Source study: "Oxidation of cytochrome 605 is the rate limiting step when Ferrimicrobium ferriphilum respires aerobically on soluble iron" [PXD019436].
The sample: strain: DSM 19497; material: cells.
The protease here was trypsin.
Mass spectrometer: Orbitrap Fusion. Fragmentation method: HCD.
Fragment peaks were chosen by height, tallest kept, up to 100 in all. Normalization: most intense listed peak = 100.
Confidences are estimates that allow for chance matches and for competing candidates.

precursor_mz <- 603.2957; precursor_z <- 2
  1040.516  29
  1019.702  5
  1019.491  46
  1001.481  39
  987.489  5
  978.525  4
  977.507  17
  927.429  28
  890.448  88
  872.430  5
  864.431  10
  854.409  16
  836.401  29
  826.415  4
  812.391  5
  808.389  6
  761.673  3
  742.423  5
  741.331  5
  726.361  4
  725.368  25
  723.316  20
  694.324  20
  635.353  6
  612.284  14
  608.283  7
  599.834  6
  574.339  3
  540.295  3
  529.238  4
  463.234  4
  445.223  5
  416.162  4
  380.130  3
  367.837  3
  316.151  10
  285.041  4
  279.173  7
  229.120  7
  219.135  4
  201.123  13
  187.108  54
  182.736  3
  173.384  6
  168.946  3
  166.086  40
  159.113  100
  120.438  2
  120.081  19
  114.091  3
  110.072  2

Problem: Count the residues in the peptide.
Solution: 10 residues.

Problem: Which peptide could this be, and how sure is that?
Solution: SVEPVHYDLF (prob. 99%)

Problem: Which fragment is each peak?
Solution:
ion	m/z
a2	159.113
y7	890.448
b2	187.108
y8	1019.491
y1	166.086
y8-H2O	1001.481
b9	1040.516
b8	927.429
int(PVHYDL)	725.368
y5	694.324
immonium F	120.081
int(PVHYD)	612.284
int(VE-CO)	201.123
b3	316.151
y2	279.173
int(VE)	229.120
y7-H2O	872.430
b7	812.391
int(HYD)	416.162
int(EPVH)	463.234
immonium H	110.072